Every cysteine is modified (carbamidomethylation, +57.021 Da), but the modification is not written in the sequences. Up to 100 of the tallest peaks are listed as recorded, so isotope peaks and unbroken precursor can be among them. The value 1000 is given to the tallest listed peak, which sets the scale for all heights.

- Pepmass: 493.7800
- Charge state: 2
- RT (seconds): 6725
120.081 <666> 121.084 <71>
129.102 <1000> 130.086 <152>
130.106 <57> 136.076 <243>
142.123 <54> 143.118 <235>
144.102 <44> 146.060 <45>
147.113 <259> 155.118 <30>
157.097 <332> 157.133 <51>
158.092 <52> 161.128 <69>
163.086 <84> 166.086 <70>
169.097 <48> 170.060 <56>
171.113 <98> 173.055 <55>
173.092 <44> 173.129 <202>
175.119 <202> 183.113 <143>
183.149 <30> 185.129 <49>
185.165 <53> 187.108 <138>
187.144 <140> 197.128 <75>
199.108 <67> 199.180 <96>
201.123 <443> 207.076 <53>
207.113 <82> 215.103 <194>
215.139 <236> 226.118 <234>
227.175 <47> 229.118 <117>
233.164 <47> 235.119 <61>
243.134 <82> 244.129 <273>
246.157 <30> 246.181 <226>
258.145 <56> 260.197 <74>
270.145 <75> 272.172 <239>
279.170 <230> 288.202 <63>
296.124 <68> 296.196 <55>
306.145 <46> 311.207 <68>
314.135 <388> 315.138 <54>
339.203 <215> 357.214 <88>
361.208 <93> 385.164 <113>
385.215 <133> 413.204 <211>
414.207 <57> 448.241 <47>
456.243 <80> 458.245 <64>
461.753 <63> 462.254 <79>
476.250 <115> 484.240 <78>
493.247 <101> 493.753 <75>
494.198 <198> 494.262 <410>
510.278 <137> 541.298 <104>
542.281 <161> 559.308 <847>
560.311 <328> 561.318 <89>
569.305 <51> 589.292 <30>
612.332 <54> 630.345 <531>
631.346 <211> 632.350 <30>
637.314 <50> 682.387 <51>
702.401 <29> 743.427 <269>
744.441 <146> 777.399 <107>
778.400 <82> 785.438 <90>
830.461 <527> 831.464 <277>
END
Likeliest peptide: [+43.0058]-ISLAPTDVK
Match confidence: 0.99
Mods: carbamylation on the N-terminus; Elemental formula: C43H75N11O15; Error: +1.0 ppm; Intensity explained: 58%; Bonds covered: 8 of 8; Protein match: Ataxin-2-like protein (ATXN2L, Q8WWM7); Position in protein: 499-507; Protein's organism: Homo sapiens; Stretches of unproven order: none
What each peak is:
a1	129.102
y1-NH3	130.086
a1 isotope	130.106
y1	147.113
b1	157.097
LA-CO internal	157.133
AP internal	169.097
PT-CO internal	171.113
SL-CO internal	173.129
SL-H2O internal	183.113
LA internal	185.129
DV-CO internal	187.108
PT internal	199.108
SL internal	201.123
DV internal	215.103
b2-H2O	226.118
b2	244.129
y2	246.181
APT internal	270.145
PTD-H2O internal	296.124
PTD internal	314.135
PTD internal isotope	315.138
b3-H2O	339.203
b3	357.214
y3	361.208
PTDV internal	413.204
PTDV internal isotope	414.207
y4	462.254
y5-H2O	541.298
y5-NH3	542.281
y5	559.308
y5 isotope	560.311
y5 2nd isotope	561.318
y6-H2O	612.332
y6	630.345
y6 isotope	631.346
y6 2nd isotope	632.350
y7	743.427
y8	830.461
y8 isotope	831.464

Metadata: The sample was prepared from Homo sapiens. Sample details: run type: fraction series; strain: HEK293; material: cells; dose: 250 µg peptide; fraction: 01. Proteins were subjected to digestion with trypsin. Note that fragmentation was by HCD.